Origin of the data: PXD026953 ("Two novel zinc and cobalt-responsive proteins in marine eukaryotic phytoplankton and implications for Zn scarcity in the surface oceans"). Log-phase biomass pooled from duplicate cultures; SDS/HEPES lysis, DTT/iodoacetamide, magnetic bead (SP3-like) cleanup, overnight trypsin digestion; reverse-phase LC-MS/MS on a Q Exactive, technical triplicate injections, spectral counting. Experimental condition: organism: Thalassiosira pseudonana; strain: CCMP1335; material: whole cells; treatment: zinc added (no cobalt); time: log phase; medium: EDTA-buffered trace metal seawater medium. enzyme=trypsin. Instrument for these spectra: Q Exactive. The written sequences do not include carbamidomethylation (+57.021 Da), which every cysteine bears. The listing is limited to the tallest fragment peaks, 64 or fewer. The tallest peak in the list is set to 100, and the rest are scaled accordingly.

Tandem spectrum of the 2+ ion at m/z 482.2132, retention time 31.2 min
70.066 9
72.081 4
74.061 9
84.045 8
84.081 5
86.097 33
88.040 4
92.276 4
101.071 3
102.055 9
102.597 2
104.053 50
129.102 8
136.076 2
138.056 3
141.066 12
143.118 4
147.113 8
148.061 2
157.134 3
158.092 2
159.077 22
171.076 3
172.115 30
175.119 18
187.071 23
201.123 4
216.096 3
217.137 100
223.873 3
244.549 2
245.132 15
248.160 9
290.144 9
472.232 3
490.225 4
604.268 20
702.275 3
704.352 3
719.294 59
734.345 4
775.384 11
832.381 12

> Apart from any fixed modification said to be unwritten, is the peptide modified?
No modifications to list.

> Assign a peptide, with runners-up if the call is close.
MIDNAEDR (near certain, 99%)

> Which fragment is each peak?
217.137 a2+; 719.294 y6+; 104.053 immonium M; 86.097 immonium L/I; 604.268 y5+; 175.119 y1+; 245.132 b2+; 832.381 y7+; 290.144 y2+; 102.055 immonium E; 84.045 immonium E-H2O; 88.040 immonium D; 490.225 y4+; 702.275 y6-NH3+; 158.092 y1-NH3+

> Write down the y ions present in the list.
y1, y2, y4, y5, y6 and y7.